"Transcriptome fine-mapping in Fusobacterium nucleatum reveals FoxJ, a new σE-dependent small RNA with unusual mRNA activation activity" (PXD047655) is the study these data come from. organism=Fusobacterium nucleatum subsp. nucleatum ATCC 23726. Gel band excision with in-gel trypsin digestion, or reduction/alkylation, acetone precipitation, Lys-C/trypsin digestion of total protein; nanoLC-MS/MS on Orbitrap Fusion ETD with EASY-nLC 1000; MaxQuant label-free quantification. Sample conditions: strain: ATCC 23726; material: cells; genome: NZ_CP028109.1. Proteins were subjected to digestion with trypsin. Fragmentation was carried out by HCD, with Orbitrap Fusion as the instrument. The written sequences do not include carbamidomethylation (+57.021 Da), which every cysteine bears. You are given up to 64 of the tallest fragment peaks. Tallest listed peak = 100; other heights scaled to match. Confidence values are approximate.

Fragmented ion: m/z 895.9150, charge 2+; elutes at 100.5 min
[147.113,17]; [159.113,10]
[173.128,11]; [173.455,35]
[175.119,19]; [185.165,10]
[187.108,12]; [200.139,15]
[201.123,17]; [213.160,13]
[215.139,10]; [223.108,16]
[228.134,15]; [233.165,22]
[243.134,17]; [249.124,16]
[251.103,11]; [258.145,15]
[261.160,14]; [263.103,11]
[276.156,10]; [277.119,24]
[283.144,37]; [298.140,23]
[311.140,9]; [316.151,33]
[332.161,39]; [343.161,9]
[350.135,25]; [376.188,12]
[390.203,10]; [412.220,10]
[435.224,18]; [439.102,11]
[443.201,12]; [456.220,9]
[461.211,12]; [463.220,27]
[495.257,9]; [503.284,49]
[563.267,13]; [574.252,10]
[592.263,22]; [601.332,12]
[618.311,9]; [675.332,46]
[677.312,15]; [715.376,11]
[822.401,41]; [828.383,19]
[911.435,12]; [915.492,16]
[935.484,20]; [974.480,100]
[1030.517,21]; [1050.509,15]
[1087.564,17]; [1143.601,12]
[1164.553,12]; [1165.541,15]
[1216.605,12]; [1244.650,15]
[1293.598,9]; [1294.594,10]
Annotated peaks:
- y1, 147.11
- y2, 276.16
- y5, 503.28
- y6, 618.31
- y7, 675.33
- y8, 822.40
- y9, 935.48
- y10, 1050.51
- y11, 1164.55
- y12, 1293.60
- b2, 187.11
- y2-18, 258.15
- b3-18, 332.16
- a2, 159.11
- int GGL, 228.13
- int NDI, 343.16
- int DIF, 376.19
- y12 iso1, 1294.59
Proposed peptides: {"VSYFENDIFGDGGLEK with an M+1 precursor": "likely, 70%", "VSYFEN[+0.9840]DIFGDGGLEK": "long shot, 15%"}
Neutral mass: 1789.815 Da (M+1 peak)